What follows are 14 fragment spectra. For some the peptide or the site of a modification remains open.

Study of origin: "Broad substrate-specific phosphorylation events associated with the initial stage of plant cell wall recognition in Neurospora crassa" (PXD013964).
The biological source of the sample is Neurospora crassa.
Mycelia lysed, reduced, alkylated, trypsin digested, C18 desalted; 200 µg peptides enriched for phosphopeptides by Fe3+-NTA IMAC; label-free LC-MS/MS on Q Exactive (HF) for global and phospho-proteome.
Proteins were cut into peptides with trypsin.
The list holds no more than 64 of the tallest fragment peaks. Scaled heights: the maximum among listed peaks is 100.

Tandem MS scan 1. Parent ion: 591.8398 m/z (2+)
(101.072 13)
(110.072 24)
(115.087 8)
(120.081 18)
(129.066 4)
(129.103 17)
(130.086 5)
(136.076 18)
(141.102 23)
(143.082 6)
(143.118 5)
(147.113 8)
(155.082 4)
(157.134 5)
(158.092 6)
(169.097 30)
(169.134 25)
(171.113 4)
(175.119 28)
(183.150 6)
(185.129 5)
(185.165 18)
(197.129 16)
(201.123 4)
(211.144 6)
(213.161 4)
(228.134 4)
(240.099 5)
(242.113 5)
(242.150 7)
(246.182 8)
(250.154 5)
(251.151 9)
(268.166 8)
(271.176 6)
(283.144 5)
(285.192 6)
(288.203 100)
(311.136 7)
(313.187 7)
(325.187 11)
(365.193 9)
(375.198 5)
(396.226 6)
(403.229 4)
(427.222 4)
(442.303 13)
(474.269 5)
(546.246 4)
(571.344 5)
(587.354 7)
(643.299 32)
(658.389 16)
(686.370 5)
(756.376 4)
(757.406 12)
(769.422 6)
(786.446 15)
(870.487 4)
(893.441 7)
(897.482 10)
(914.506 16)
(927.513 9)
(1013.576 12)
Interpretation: AALGLADEPVVK (0.90)
Calculated mass: 1181.6656 Da; Matched intensity: 16%; Backbone bonds with an ion: 9 of 11; Taxon: Neurospora crassa; Precursor neutral mass: 1181.665 Da
Peak labels: a_2 (115.087), y_1-H2O (129.103), y_1-NH3 (130.086), b_2 (143.082), y_1 (147.113), y_2 (246.182), a_4 (285.192), b_4 (313.187), y_4 (442.303), y_5 (571.344), y_6 (686.370), y_7 (757.406), y_8 (870.487), y_9 (927.513)
Probably mixed in: APVQQAIADIR (2+, m/z 591.34): b_2 (169.097), y_1 (175.119), b_3 (268.166), y_2 (288.203), b_4 (396.226), y_3 (403.229), y_4 (474.269), y_5 (587.354), y_6 (658.389), y_7 (786.446), y_8 (914.506), y_9 (1013.576)

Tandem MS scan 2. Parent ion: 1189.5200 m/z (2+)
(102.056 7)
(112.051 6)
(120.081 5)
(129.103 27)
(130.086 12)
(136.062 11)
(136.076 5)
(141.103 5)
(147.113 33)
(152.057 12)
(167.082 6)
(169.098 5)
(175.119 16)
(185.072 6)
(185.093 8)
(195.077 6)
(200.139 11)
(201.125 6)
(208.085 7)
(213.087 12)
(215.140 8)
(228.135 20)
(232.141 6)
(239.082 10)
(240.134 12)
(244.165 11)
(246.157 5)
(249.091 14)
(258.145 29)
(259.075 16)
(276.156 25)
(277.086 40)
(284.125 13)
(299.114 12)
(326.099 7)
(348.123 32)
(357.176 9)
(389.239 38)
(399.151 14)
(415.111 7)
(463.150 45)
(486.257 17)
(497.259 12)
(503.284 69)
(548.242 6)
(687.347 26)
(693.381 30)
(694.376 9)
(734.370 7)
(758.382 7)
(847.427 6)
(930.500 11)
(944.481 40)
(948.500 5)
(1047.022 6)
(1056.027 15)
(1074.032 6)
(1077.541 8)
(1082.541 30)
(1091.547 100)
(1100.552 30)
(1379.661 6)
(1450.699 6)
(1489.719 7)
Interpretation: S[Phospho]SSGLSDTLAGSSGFPPTSSGSVGR (0.60); SSSGLS[Phospho]DTLAGSSGFPPTSSGSVGR (0.10); SSSGLSDT[Phospho]LAGSSGFPPTSSGSVGR (0.10); SSS[Phospho]GLSDTLAGSSGFPPTSSGSVGR (0.05)
These differ only in where the modification sits.
Taxon: Neurospora crassa; Precursor neutral mass: 2377.025 Da
Peak labels, taking the likeliest candidate: immonium F (120.081), y_1 (175.119), y_2 (232.141), y_9 (847.427), y_10 (944.481), y_11 (1091.547), y_15 (1379.661), y_16 (1450.699)

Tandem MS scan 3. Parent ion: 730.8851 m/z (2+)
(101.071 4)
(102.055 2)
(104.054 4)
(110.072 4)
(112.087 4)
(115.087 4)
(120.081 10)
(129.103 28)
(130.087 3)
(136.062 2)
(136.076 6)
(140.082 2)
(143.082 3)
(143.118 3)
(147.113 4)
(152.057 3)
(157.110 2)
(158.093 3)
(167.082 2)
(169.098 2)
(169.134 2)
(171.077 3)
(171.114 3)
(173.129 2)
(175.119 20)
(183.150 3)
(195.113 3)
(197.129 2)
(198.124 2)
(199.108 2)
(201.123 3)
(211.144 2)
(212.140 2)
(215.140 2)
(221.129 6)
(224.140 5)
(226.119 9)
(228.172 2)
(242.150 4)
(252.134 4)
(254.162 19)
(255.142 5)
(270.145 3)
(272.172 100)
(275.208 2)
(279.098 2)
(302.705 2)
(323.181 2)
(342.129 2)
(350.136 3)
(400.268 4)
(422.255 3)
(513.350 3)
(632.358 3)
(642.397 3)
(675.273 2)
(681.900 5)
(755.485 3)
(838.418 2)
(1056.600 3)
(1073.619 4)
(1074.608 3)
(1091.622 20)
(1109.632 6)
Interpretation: RPS[Phospho]VAIIKEDPR (0.90)
Calculated mass: 1459.7548 Da; Matched intensity: 53%; Backbone bonds with an ion: 3 of 11; Taxon: Neurospora crassa; Precursor neutral mass: 1459.756 Da
Peak labels: immonium E (102.055), immonium R-NH3 (112.087), int VA-CO (143.118), y_1-H2O (157.110), y_1-NH3 (158.093), int VA (171.114), y_1 (175.119), b_2 (254.162), y_2-NH3 (255.142), y_2 (272.172), b_3-H3PO4 (323.181), int EDP (342.129), b_4-H3PO4 (422.255), precursor-H3PO4(2+) (681.900), b_10-H3PO4 (1091.622), y_10-H3PO4 (1109.632)

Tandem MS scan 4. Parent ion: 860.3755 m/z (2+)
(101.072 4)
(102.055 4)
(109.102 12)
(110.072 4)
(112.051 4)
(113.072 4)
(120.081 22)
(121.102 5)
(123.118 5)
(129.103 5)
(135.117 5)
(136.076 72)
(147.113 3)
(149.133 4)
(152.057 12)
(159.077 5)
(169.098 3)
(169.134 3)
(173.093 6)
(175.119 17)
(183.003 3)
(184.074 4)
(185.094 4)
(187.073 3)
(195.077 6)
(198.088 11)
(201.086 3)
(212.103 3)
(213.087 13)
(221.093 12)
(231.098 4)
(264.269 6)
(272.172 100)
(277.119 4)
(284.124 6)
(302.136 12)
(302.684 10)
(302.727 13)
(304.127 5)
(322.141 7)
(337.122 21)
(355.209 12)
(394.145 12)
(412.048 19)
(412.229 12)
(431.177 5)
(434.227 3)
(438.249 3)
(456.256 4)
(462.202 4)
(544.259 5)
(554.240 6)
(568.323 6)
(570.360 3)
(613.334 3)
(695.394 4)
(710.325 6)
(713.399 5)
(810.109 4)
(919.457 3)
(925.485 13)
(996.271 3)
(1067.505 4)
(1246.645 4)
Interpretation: [Acetyl]-MYGTGTGAQTGVTT[Phospho]PR (0.98)
Calculated mass: 1718.7335 Da; Matched intensity: 48%; Backbone bonds with an ion: 7 of 15; Taxon: Neurospora crassa; Precursor neutral mass: 1718.736 Da
Peak labels: immonium Q (101.072), immonium Y (136.076), int GT (159.077), y_1 (175.119), int YG (221.093), y_2 (272.172), int YGT (322.141), b_2 (337.122), y_3-H3PO4 (355.209), b_3 (394.145), y_4-H3PO4 (456.256), y_4 (554.240), y_6 (710.325), y_7-H3PO4 (713.399), y_10 (1067.505)

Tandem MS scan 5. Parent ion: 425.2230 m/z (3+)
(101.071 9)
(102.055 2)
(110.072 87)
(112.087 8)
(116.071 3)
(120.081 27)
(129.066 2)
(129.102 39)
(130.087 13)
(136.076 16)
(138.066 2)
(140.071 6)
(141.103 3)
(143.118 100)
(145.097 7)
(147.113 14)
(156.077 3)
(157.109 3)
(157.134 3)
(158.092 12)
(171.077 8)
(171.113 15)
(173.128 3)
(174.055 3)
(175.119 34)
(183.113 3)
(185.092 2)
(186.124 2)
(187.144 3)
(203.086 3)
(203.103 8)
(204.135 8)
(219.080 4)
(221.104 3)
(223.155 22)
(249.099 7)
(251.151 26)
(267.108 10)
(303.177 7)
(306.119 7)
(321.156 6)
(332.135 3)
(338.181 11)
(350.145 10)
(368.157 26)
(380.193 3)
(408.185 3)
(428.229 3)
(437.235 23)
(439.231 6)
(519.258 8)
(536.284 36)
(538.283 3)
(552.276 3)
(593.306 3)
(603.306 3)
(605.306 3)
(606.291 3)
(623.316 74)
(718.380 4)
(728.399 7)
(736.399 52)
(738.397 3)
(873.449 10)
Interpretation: AVTEHLSPTYR (0.99)
Calculated mass: 1272.6463 Da; Matched intensity: 74%; Backbone bonds with an ion: 8 of 10; Taxon: Neurospora crassa; Precursor neutral mass: 1272.647 Da
Peak labels: immonium E (102.055), immonium H (110.072), immonium R-NH3 (112.087), immonium Y (136.076), a_2 (143.118), y_1-H2O (157.109), y_1-NH3 (158.092), b_2 (171.113), y_1 (175.119), int SP (185.092), int HL-CO (223.155), int EH-H2O (249.099), int HL (251.151), int EH (267.108), y_2-NH3 (321.156), y_2 (338.181), int TEH-H2O (350.145), int TEH (368.157), int EHL (380.193), y_7-H2O(2+) (428.229), y_7(2+) (437.235), y_3 (439.231), y_4-NH3 (519.258), y_4 (536.284), y_9(2+) (552.276), y_10-NH3(2+) (593.306), y_5-H2O (605.306), y_5-NH3 (606.291), y_5 (623.316), y_6 (736.399), y_7 (873.449)

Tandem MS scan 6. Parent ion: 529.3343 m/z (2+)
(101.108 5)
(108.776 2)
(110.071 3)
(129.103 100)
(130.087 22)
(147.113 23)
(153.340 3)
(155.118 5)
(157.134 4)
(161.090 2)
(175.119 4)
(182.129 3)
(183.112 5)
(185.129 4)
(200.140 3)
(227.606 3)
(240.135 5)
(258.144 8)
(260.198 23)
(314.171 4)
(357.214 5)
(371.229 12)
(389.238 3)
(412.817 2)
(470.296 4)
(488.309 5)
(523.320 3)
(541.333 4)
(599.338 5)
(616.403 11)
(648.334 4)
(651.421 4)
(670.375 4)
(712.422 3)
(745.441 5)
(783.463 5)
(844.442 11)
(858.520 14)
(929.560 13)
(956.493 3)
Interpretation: KALEKVELK (0.99)
Calculated mass: 1056.6543 Da; Matched intensity: 81%; Backbone bonds with an ion: 8 of 8; Taxon: Neurospora crassa; Precursor neutral mass: 1056.654 Da
Peak labels: a_1 (101.108), y_1-H2O (129.103), y_1-NH3 (130.087), y_1 (147.113), int AL-CO (157.134), b_2-H2O (182.129), b_2-NH3 (183.112), int AL (185.129), b_2 (200.140), int EK-H2O (240.135), int EK (258.144), y_2 (260.198), int ALE (314.171), int EKV (357.214), y_3-H2O (371.229), y_3 (389.238), y_4-H2O (470.296), y_4 (488.309), y_5 (616.403), b_6-H2O (651.421), y_6 (745.441), y_7 (858.520), y_8 (929.560)

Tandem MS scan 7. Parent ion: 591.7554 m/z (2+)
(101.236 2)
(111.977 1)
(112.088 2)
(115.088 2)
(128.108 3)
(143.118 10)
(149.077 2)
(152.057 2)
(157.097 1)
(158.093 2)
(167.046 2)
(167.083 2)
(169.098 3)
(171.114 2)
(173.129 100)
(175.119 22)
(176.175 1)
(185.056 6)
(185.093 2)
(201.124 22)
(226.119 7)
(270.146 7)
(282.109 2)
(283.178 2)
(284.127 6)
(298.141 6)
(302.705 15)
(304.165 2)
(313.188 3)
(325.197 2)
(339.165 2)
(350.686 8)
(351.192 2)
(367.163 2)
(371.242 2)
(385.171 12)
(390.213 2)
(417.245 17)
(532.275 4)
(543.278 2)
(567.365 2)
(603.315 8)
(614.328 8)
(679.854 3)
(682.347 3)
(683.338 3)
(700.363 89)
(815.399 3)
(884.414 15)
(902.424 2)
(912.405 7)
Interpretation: SIS[Phospho]DPADLER (0.98)
Calculated mass: 1181.4965 Da; Matched intensity: 75%; Backbone bonds with an ion: 8 of 9; Taxon: Neurospora crassa; Precursor neutral mass: 1181.496 Da
Peak labels: immonium R-NH3 (112.088), y_1-NH3 (158.093), int PA (169.098), a_2 (173.129), y_1 (175.119), b_2 (201.124), b_3-H3PO4 (270.146), int DPA (284.127), y_2 (304.165), y_6(2+) (350.686), b_4-H3PO4 (385.171), y_3 (417.245), y_4 (532.275), y_5 (603.315), y_6-H2O (682.347), y_6-NH3 (683.338), y_6 (700.363), y_7 (815.399), y_8-H3PO4 (884.414)

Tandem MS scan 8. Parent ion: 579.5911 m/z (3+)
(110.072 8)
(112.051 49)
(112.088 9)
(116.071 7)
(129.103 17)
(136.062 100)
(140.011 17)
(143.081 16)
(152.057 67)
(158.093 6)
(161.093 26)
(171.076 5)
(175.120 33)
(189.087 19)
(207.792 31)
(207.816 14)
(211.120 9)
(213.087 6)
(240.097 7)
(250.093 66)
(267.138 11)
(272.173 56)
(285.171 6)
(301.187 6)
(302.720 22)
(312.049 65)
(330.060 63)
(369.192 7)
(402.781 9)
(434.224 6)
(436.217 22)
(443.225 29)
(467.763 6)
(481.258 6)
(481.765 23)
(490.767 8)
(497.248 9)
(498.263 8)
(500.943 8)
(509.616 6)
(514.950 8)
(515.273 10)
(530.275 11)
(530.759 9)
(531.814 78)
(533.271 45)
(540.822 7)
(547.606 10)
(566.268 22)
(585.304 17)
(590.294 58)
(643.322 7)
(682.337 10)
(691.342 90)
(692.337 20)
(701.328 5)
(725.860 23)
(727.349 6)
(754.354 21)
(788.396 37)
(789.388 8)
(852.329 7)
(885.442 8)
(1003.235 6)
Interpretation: TSS[Phospho]PDRQPPTGPSSSR (0.99)
Calculated mass: 1735.7527 Da; Matched intensity: 35%; Backbone bonds with an ion: 9 of 15; Taxon: Neurospora crassa; Precursor neutral mass: 1735.751 Da
Peak labels: immonium R-NH3 (112.088), y_1-NH3 (158.093), a_2 (161.093), b_2-H2O (171.076), y_1 (175.120), b_2 (189.087), y_5(2+) (267.138), int PDR (369.192), y_9-H2O(2+) (434.224), y_4 (436.217), y_9(2+) (443.225), int PDRQ (497.248), y_5 (533.271), y_11(2+) (585.304), y_6 (590.294), y_13-H2O(2+) (682.337), y_7 (691.342), y_14-H3PO4(2+) (725.860), b_7-H3PO4 (754.354), y_8 (788.396), b_7 (852.329), y_9 (885.442)

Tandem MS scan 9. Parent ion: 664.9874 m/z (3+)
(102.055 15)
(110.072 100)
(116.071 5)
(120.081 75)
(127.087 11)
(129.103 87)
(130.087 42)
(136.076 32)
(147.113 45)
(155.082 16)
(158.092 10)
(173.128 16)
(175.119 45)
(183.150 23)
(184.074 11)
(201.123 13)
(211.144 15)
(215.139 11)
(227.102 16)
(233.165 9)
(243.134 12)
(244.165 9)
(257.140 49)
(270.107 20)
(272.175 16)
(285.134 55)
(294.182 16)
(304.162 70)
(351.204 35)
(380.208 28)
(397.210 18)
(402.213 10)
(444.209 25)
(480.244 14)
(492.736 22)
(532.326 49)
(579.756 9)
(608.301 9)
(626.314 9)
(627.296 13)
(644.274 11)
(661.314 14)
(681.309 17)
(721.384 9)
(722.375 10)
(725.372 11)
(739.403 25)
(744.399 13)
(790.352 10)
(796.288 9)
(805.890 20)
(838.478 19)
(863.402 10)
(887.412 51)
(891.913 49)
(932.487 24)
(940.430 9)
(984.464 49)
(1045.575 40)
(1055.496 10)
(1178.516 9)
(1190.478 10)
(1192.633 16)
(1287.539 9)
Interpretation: LPGDYLRPEDDEIEGFK (0.99)
Calculated mass: 1991.9476 Da; Matched intensity: 35%; Backbone bonds with an ion: 10 of 16; Taxon: Neurospora crassa; Precursor neutral mass: 1991.940 Da
Peak labels: immonium E (102.055), immonium F (120.081), y_1-H2O (129.103), y_1-NH3 (130.087), immonium Y (136.076), y_1 (147.113), a_2 (183.150), b_2 (211.144), int PGD (270.107), y_2 (294.182), y_3 (351.204), y_4 (480.244), b_11-H2O(2+) (627.296), y_6 (722.375), y_13(2+) (805.890), y_14(2+) (863.402), y_15(2+) (891.913), y_16(2+) (940.430), y_10 (1178.516)

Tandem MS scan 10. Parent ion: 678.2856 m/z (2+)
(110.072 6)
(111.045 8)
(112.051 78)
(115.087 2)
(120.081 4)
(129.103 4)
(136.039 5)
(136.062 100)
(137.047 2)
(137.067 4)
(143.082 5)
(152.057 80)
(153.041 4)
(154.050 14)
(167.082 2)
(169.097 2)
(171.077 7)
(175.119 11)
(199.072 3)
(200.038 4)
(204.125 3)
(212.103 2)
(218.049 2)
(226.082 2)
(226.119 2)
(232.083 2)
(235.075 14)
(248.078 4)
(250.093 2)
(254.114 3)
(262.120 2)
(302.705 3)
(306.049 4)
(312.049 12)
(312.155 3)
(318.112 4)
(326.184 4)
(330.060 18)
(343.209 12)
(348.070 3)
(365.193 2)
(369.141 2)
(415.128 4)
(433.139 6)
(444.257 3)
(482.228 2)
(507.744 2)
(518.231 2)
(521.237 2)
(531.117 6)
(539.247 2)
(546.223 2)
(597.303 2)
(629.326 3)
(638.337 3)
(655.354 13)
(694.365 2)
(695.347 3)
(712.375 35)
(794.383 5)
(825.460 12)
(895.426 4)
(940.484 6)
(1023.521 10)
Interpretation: SM[Oxidation]T[Phospho]DLGPNTPAR (0.99)
Calculated mass: 1354.5588 Da; Matched intensity: 26%; Backbone bonds with an ion: 8 of 11; Taxon: Neurospora crassa; Precursor neutral mass: 1354.557 Da
Peak labels: b_2-CH4SO (171.077), y_1 (175.119), b_2 (235.075), b_3-H3PO4 (318.112), y_3-NH3 (326.184), y_3 (343.209), b_4-H3PO4 (433.139), y_4 (444.257), b_4 (531.117), b_5-H3PO4 (546.223), y_6 (655.354), y_7-H2O (694.365), y_7-NH3 (695.347), y_7 (712.375), y_8 (825.460), y_9 (940.484), y_10-H3PO4 (1023.521)

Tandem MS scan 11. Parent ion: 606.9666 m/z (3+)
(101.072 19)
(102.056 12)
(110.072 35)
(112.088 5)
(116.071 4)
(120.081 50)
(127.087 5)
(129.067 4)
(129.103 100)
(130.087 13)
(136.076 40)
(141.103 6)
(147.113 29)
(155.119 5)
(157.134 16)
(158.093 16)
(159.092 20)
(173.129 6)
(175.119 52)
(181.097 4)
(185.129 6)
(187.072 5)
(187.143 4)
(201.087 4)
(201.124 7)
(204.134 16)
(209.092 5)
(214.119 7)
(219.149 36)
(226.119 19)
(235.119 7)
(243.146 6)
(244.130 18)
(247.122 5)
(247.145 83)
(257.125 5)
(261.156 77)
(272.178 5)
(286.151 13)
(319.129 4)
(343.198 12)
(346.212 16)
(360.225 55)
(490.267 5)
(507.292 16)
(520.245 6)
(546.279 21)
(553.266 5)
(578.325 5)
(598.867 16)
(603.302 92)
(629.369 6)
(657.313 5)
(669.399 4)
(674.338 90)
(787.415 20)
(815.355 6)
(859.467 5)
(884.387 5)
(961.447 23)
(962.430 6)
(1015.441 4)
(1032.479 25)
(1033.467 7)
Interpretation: KFAQENGGEALAGGWQR (0.90)
Calculated mass: 1817.8809 Da; Matched intensity: 38%; Backbone bonds with an ion: 6 of 16; Taxon: Neurospora crassa; Precursor neutral mass: 1817.878 Da
Peak labels: immonium Q (101.072), immonium E (102.056), immonium R-NH3 (112.088), immonium F (120.081), y_1-NH3 (158.093), immonium W (159.092), y_1 (175.119), y_2-NH3 (286.151), y_4 (546.279), y_5 (603.302), y_6-NH3 (657.313), y_6 (674.338), y_7 (787.415), b_9 (961.447), b_10-NH3 (1015.441), b_10 (1032.479)

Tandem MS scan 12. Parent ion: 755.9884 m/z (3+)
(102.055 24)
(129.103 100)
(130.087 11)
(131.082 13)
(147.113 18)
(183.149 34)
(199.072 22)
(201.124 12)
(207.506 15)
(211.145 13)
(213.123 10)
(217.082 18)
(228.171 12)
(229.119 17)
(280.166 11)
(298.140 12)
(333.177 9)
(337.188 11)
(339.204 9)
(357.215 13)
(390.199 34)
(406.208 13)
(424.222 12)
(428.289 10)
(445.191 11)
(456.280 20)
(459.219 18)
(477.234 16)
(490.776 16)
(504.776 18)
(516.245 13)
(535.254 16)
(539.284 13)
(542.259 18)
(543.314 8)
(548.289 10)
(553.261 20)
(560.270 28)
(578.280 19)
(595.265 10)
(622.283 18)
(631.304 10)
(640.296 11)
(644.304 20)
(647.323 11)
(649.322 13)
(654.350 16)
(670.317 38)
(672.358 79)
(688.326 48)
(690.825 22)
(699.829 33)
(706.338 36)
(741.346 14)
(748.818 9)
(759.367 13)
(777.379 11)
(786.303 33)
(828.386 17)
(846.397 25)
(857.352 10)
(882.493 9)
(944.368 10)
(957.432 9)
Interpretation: KVEVSEPLS[Phospho]GSES[Phospho]AGATSGGEK (0.30); KVEVSEPLS[Phospho]GSESAGATS[Phospho]GGEK (0.25); KVEVSEPLS[Phospho]GSESAGAT[Phospho]SGGEK (0.15); KVEVSEPLSGS[Phospho]ESAGATS[Phospho]GGEK (0.10)
These differ only in where the modification sits.
Precursor neutral mass: 2264.943 Da
Peak labels, taking the likeliest candidate: immonium E (102.055), y_1-H2O (129.103), y_1-NH3 (130.087), y_1 (147.113), int SE-H2O (199.072), int VE-CO (201.124), b_2-NH3 (211.145), int SE (217.082), b_2 (228.171), int VE (229.119), y_3 (333.177), b_3-H2O (339.204), b_3 (357.215), y_4 (390.199), a_4 (428.289), int EVSE (445.191), b_4 (456.280), y_5-H2O (459.219), y_5 (477.234), b_10-H3PO4(2+) (504.776), b_9-H2O(2+) (516.245), b_5 (543.314), b_11-H3PO4(2+) (548.289), y_6-H2O (560.270), y_6 (578.280), y_7-H2O (631.304), y_7 (649.322), b_6-H2O (654.350), b_6 (672.358), y_8-H2O (688.326), y_8 (706.338), y_16-H3PO4(2+) (748.818), y_9-H2O (759.367), y_9 (777.379), y_10-H3PO4 (846.397), b_8 (882.493), y_10 (944.368)

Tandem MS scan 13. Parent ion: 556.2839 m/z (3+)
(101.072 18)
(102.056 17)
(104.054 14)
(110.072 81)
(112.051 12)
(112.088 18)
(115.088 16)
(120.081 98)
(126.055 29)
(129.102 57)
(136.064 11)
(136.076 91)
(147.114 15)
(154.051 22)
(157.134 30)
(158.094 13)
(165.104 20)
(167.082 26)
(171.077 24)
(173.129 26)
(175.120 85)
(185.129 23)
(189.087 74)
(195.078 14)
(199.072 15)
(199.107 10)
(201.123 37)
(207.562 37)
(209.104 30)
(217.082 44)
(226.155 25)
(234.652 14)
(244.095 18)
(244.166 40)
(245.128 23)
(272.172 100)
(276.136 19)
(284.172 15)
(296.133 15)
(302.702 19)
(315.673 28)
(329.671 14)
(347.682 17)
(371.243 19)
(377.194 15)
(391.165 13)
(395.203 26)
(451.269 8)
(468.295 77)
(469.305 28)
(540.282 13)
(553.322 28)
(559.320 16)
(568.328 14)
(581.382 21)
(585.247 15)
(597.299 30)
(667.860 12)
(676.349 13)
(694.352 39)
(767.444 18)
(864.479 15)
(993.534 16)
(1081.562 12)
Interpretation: HASVPS[Phospho]PTTQLPPVR (0.80); HASVPSPTT[Phospho]QLPPVR (0.10); HASVPSPT[Phospho]TQLPPVR (0.10)
These differ only in where the modification sits.
Taxon: Neurospora crassa; Precursor neutral mass: 1665.830 Da
Peak labels, taking the likeliest candidate: immonium Q (101.072), immonium H (110.072), immonium R-NH3 (112.088), y_1-NH3 (158.094), y_1 (175.120), b_2 (209.104), y_4(2+) (234.652), b_3 (296.133), b_7-H3PO4(2+) (329.671), y_3 (371.243), b_4-H2O (377.194), b_4 (395.203), y_4-NH3 (451.269), y_4 (468.295), y_5 (581.382)

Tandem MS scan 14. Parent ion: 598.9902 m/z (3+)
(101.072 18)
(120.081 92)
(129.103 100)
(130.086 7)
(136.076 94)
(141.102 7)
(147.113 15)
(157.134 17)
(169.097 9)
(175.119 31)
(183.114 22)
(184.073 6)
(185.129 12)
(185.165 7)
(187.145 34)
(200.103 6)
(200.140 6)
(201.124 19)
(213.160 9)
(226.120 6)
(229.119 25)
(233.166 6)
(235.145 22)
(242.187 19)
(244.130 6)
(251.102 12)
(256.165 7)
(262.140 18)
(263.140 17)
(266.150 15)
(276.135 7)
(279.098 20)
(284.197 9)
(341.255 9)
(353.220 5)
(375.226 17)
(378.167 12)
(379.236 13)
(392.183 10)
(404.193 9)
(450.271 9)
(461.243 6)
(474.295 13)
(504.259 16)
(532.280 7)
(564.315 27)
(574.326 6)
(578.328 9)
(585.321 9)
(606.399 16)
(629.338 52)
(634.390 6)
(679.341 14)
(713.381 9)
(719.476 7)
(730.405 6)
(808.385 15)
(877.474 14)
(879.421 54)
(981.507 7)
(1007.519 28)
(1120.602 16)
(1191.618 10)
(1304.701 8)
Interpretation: LDYVLALKAEDFLER (0.99)
Calculated mass: 1793.9564 Da; Matched intensity: 54%; Backbone bonds with an ion: 9 of 14; Taxon: Neurospora crassa; Precursor neutral mass: 1793.949 Da
Peak labels: immonium F (120.081), immonium Y (136.076), int LA-CO (157.134), y_1 (175.119), int LA (185.129), int VL-CO (185.165), int KA (200.140), a_2 (201.124), int VL (213.160), b_2 (229.119), int YV-CO (235.145), int LK (242.187), int DY-CO (251.102), int YV (263.140), int DY (279.098), int VLA (284.197), int DYV (378.167), b_3 (392.183), b_8-NH3(2+) (450.271), y_8(2+) (504.259), y_4 (564.315), y_5 (679.341), y_6 (808.385), y_7 (879.421), y_8 (1007.519), y_9 (1120.602)